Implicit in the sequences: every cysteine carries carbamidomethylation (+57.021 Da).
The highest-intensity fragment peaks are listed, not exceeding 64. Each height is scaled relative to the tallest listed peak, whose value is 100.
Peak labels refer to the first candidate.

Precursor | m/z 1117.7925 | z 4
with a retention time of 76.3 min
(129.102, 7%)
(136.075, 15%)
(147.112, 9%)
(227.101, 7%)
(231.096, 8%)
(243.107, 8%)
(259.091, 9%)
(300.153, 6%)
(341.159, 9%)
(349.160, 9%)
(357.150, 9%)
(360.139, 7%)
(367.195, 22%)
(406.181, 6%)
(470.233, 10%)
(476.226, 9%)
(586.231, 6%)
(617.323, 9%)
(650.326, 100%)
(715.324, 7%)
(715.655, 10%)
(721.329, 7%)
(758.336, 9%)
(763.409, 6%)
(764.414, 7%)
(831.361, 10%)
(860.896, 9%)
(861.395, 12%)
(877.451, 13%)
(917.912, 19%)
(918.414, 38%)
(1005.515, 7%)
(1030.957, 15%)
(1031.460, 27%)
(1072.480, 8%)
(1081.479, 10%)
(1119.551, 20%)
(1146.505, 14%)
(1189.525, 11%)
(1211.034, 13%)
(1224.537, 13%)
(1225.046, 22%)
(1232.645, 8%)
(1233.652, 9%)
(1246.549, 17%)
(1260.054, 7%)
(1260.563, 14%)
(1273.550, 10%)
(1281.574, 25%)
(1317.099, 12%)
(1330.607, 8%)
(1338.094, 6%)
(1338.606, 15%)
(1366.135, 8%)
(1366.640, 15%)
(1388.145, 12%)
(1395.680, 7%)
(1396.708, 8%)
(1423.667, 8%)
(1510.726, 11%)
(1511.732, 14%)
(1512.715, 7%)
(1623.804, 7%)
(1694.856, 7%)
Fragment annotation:
147.112	y1 +K
367.195	y3 +GY
650.326	y5 +PW
763.409	y6 +L
877.451	y7 +N
1005.515	y8 +Q
1119.551	y9 +N
1232.645	y10 +I
1510.726	y12 +DY
1623.804	y13 +I
1694.856	y14 +A
349.160	b3 +(+43.01)-APH
406.181	b4 +G
1233.652	b11
617.323	b11++
917.912	b16++
1030.957	b18++ +PE
1081.479	b19++ +T
721.329	b19+++
1281.574	b23++
1338.094	b24++ +L
129.102	y1-H2O
1366.640	y24-NH3++
1423.667	y25-H2O++
1072.480	b19-H2O++
227.101	internal-PE
231.096	internal-ET
243.107	internal-NQ
259.091	internal-EE
300.153	internal-AID
341.159	internal-PWG
357.150	internal-NQN
360.139	internal-ETE
470.233	internal-INQN
586.231	internal-PETEE
136.075	immonium Y
918.414	b16++ isotope
1031.460	b18++ isotope
1338.606	b24++ isotope
1511.732	y12 isotope
Plausible peptides: {"(+43.01)-APHGPGLIYRQPNCDDPETEEAALVAIDYINQNLPWGYK": "99%"}
Mods: carbamylation on the N-terminus | Monoisotopic mass: 4467.1230 Da | Precursor mass error: +4.0 ppm | Explained intensity: 68% | Backbone bonds with an ion: 19 of 38 | From protein: Alpha-2-HS-glycoprotein (AHSG, P02765) | Protein positions: 19-57 | Organism: Homo sapiens | Precursor neutral mass: 4467.141 Da

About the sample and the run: The origin of the sample is Homo sapiens. Fragmented by HCD.